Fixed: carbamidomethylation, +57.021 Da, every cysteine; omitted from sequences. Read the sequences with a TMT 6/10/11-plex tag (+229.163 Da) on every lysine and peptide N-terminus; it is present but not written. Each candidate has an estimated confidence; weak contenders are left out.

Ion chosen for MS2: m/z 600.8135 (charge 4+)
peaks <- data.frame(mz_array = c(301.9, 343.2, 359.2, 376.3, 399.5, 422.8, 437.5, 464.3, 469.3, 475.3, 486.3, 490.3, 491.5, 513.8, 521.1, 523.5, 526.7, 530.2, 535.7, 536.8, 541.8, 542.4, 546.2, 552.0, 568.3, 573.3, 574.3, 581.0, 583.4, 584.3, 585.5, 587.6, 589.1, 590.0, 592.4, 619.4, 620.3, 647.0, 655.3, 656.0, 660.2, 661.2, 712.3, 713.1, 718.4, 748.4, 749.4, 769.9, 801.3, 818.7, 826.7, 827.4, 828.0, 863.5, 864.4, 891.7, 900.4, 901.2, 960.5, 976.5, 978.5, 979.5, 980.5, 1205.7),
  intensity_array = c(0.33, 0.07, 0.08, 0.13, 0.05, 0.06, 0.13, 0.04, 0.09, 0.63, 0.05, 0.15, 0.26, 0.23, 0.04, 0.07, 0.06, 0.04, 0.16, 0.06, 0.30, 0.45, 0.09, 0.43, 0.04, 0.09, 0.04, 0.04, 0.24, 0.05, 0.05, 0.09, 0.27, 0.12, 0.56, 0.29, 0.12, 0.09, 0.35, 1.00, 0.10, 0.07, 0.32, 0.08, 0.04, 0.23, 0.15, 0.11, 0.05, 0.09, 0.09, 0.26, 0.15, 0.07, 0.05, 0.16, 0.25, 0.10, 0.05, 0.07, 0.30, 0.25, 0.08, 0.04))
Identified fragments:
- 475.3: y12+++
- 552.0: y14+++
- 655.3: y11++
- 301.9: y5++
- 712.3: y12++
- 541.8: y9++
- 978.5: b6
- 619.4: b3
- 827.4: y14++ or y7-NH3
- 491.5: y8++
- 900.4: b13++
- 748.4: b4
- 891.7: y15++
- 490.3: b2
- 749.4: b4 13C
- 437.5: y11+++
- 620.3: b3 13C
- 769.9: y13++ or b11-H2O++
- 660.2: b9++
- 359.2: y3
- 343.2: b1
- 863.5: b5
- 422.8: y7++
- 399.5: y10+++
- 960.5: b6-H2O
- 1205.7: b8
Proposed peptides:
1. LFEEN[Deamidated]DINLTHIESRPSR - good
2. LFEENDIN[Deamidated]LTHIESRPSR - speculative
Modified residues: deamidation on N5 | Chemical formula: C101[13C]4H167N28[15N]O35 | Bond coverage: 13 of 17 | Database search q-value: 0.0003 | Taxon: Rattus norvegicus | Order taken from the database: I12-E13, S14-R15, P16-R18

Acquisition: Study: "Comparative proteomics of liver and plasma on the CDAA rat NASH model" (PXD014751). Species of origin: Rattus norvegicus. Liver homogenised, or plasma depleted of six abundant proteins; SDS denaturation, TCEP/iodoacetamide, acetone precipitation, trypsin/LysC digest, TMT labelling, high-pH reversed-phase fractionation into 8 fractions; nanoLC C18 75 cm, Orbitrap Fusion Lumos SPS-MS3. Sample conditions: strain: Han Wistar (RjHan:WI); time: 12 weeks on diet; diet: CDAA and CSAA animals mixed in one TMT plex. The enzyme used for digestion was trypsin. Fragmentation was carried out by CID, with Orbitrap Fusion Lumos as the instrument. Expect fragment mass errors of up to 0.5 m/z.